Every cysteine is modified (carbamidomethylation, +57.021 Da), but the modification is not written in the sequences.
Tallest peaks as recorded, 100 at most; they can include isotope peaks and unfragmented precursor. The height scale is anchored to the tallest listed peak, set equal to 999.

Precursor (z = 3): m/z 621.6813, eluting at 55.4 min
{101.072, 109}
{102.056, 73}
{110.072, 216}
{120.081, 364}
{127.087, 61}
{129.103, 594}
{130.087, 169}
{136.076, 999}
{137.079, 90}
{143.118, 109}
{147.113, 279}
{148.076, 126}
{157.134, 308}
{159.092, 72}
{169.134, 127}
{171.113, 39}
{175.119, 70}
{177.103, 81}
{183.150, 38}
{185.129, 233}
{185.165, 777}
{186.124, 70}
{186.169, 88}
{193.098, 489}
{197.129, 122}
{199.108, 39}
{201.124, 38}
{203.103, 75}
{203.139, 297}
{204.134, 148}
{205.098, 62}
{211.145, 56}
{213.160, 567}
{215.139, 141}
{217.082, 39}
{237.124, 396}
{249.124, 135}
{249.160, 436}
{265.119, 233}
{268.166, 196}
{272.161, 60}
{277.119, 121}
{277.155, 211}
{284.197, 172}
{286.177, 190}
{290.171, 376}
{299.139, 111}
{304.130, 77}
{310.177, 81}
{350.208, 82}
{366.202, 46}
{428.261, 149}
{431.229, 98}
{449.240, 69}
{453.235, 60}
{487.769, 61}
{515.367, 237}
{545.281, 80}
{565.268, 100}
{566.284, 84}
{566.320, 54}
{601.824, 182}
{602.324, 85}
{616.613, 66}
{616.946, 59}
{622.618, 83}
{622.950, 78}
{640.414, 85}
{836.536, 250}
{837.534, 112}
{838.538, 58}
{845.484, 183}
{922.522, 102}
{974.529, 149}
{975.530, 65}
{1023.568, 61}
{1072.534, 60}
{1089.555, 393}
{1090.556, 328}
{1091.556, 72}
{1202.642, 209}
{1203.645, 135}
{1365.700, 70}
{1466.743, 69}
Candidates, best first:
  VLAITYLN(+0.98)ESQDLRVK (confident, 99%)
Calculated monoisotopic mass: 1862.0149 Da; Protein match: Histidine-rich glycoprotein (hrg, A0A915VF08); Residues: 110-125; Organism: Equus caballus; Measured neutral mass: 1862.022 Da; Residues the ladder does not order: V1-L2, S10-D12, L13-V15
Fragment ions:
mz,ion
101.072,immonium Q
102.056,immonium E
129.103,y_1-H2O
130.087,y_1-NH3
136.076,immonium Y
137.079,immonium Y isotope
147.113,y_1
185.165,a_2
186.169,a_2 isotope
213.160,b_2
268.166,int. AIT-H2O
284.197,b_3
286.177,int. AIT
449.240,int. AITY
487.769,y_8++
515.367,y_4
545.281,y_9++
601.824,y_10++
602.324,y_10++ isotope
845.484,y_7
974.529,y_8
975.530,y_8 isotope
1072.534,y_9-NH3
1089.555,y_9
1090.556,y_9 isotope
1091.556,y_9 2nd isotope
1202.642,y_10
1203.645,y_10 isotope
1365.700,y_11
1466.743,y_12

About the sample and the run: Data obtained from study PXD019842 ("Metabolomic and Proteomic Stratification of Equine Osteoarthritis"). Organism(s): Equus caballus. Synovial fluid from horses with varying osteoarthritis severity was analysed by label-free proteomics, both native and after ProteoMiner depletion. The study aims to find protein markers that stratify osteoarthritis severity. Sample details: material: synovial fluid; extract: ProteoMiner depleted. Proteolysis was carried out with trypsin. The peptides were measured on Q Exactive.